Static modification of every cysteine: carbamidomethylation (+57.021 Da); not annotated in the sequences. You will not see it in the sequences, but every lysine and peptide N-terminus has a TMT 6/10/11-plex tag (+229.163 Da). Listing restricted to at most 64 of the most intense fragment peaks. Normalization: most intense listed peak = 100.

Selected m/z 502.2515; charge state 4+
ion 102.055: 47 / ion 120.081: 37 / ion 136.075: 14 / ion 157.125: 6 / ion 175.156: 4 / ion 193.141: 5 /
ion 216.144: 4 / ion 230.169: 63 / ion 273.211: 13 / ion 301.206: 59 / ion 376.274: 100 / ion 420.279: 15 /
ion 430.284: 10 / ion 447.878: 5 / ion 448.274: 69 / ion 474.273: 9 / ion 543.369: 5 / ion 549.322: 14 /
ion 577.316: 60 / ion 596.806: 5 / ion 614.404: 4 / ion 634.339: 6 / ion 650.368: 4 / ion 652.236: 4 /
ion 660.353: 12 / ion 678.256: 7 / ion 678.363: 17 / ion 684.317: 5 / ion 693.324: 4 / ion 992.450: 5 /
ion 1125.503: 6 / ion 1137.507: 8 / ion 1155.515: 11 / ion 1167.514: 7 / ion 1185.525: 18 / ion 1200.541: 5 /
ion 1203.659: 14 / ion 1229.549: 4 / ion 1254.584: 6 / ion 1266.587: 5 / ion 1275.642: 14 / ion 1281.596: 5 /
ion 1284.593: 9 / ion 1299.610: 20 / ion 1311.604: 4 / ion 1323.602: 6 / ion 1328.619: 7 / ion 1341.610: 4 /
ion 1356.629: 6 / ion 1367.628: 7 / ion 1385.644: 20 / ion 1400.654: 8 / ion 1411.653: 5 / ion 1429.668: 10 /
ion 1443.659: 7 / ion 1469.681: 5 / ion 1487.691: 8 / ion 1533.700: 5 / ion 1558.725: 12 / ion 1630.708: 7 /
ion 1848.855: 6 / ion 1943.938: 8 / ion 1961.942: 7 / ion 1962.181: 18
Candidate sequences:
1. AFETVYSYVTSDK plus a calcium ion in place of two protons (+37.947 Da), site not determined	0.90
Observed mass: 2004.977 Da
Fragment ions:
m/z 376.274: y1
m/z 448.274: b2
m/z 230.169: cleaved tag
m/z 577.316: b3
m/z 301.206: b1
m/z 102.055: E immonium
m/z 120.081: F immonium
m/z 678.363: b4
m/z 420.279: a2
m/z 549.322: a3
m/z 136.075: Y immonium
m/z 273.211: a1
m/z 660.353: b4-H2O
m/z 1429.668: y10
m/z 1328.619: y9
m/z 1630.708: b12
m/z 1411.653: y10-H2O
m/z 1229.549: y8
m/z 650.368: a4
m/z 1311.604: y9-NH3

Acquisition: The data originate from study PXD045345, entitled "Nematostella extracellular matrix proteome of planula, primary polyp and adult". The sample analysed here came from Nematostella vectensis. The proteins underwent trypsin digestion. Instrument | Q Exactive.